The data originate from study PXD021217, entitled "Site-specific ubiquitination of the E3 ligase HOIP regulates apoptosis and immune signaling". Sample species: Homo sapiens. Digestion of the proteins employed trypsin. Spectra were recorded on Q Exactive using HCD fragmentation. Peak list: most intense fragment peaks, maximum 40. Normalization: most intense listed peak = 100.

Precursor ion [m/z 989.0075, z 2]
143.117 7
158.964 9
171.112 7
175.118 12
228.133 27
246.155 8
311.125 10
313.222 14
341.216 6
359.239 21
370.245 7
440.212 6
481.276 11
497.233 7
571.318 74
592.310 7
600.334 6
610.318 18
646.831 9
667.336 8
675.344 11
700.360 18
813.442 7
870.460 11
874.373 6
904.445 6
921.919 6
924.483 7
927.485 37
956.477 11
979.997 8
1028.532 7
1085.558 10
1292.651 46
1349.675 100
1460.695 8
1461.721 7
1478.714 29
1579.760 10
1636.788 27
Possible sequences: none found